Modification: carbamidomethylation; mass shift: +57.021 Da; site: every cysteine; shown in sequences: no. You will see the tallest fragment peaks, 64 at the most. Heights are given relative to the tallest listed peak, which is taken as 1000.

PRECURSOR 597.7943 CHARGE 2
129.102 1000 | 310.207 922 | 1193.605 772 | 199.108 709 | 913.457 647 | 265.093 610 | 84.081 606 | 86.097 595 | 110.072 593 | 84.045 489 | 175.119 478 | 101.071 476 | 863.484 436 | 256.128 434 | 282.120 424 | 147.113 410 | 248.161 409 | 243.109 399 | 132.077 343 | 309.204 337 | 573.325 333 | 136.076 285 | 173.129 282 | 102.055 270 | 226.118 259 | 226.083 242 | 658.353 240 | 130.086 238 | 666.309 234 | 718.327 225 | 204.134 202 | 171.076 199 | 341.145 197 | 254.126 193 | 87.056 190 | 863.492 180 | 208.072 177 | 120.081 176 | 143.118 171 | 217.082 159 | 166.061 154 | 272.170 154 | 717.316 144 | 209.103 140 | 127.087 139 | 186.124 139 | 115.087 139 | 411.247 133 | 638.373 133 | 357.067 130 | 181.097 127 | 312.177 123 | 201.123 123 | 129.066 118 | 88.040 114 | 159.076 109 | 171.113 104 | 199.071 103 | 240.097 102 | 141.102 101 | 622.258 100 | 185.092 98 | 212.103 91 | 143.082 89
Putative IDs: {"ESDPQQVVHR": "80%"}
Labelled peaks: 84.045 = imm E-H2O; 88.040 = imm D; 101.071 = imm Q; 102.055 = a1; 110.072 = imm H; 175.119 = y1; 199.071 = b2-H2O; 217.082 = b2; 312.177 = y2; 411.247 = y3; 638.373 = y5; 863.484 = y7

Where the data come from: Sample from Mus musculus. Enzymatic digestion was performed using trypsin. The measurements were made on timsTOF. Processing: isotope clusters collapsed and converted to charge 1; other peaks left as measured.